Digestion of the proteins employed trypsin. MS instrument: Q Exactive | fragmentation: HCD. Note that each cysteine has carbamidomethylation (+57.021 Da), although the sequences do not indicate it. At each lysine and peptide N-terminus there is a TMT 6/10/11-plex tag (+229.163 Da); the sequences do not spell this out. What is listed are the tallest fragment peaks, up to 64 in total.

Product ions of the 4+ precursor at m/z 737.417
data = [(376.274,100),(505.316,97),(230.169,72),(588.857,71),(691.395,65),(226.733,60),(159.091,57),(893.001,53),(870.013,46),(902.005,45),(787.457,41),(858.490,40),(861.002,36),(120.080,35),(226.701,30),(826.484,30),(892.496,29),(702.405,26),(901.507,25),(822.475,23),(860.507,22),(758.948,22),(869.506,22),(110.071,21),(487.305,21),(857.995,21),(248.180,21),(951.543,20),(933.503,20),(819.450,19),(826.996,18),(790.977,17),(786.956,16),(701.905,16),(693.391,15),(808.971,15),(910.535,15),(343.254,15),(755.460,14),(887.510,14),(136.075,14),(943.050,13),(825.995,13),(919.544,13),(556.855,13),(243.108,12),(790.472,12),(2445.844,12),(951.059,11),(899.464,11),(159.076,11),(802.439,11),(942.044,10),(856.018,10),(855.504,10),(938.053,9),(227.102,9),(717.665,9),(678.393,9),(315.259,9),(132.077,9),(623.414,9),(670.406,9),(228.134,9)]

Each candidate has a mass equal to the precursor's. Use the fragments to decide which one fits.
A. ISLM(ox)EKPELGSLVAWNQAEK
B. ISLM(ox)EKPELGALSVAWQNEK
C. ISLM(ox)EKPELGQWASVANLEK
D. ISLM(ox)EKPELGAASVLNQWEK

Answer: D
Matched fragment ions of the b and y series: 7 for A, 9 for B, 7 for C and 12 for D.

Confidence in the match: 99%
Assigned peaks: 159.076 -> int AS; 159.091 -> immonium W; 227.102 -> int PE; 228.134 -> int LN; 230.169 -> cleaved tag; 243.108 -> int NQ; 315.259 -> a1+; 343.254 -> b1+; 376.274 -> y1+; 487.305 -> y2-H2O+; 505.316 -> y2+; 588.857 -> b6++; 691.395 -> y3+; 693.391 -> b8-NH3++; 701.905 -> b8++; 702.405 -> b8++ M+1; 755.460 -> b5-CH4SO+; 786.956 -> b10++; 802.439 -> y4-NH3+; 819.450 -> b5+; 822.475 -> b11++; 857.995 -> b12++; 858.490 -> b12++ M+1; 892.496 -> b13-H2O++; 893.001 -> b13-NH3++; 901.507 -> b13++; 902.005 -> b13++ M+1; 933.503 -> y5+; 942.044 -> b14-H2O++